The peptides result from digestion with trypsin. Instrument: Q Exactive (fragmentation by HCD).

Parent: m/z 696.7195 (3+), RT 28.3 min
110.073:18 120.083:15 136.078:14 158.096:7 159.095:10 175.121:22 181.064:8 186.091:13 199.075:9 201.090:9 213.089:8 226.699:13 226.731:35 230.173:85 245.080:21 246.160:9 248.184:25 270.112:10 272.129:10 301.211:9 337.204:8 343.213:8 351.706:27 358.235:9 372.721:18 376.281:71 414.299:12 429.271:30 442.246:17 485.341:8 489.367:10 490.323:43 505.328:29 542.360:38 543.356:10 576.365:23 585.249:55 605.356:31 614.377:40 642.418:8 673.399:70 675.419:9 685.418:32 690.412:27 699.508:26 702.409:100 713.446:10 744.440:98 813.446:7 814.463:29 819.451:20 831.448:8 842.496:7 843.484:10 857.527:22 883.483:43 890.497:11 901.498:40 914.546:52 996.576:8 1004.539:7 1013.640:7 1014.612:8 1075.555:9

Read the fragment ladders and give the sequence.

The neutral mass calculated from the precursor m/z 696.7195 and charge 3+ is 2087.137 Da.

Start at 19.018 (water plus a proton) and follow the y series from the C-terminus:
y1 376.281: +357.263 = K(+229.16)
y2 490.323: +114.042 = N
y3 605.356: +115.033 = D
y4 702.409: +97.053 = P
y5 831.448: +129.039 = E
Between the last y ion and the whole peptide (MH+): 1256.70 = residues left unassigned

b series, reading in from the N-terminus, initial value a proton (1.007):
b1 358.235: +357.228 = Q with the terminal +229.16
b2 429.271: +71.036 = A
b3 542.360: +113.089 = L/I
b4 673.399: +131.039 = M
b5 744.440: +71.041 = A
b6 857.527: +113.087 = L/I
b7 914.546: +57.019 = G

Joining the ladders at b 914.546 and y 831.448: 343.16 = residues left unassigned

These steps get as far as (tmt)-QALMALG[gap 343.16]EPDNK(tmt), leaving the gaps open. Any L could be I.

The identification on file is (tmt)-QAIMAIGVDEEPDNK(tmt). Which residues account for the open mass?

- VDE: calculated 343.138, observed 343.16
Its calculated mass is 2087.097 Da, and the precursor gives 2087.137.

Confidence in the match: confident
Identified fragments: 213.089 = internal PD | 230.173 = intact tag | 245.080 = internal DE | 272.129 = internal GVD | 351.706 = y4(2+) | 358.235 = b1 | 376.281 = y1 | 429.271 = b2 | 490.323 = y2 | 542.360 = b3 | 543.356 = b3 M+1 | 605.356 = y3 | 673.399 = b4 | 702.409 = y4 | 744.440 = b5 | 813.446 = y5-H2O | 831.448 = y5 | 857.527 = b6 | 914.546 = b7 | 996.576 = b8-NH3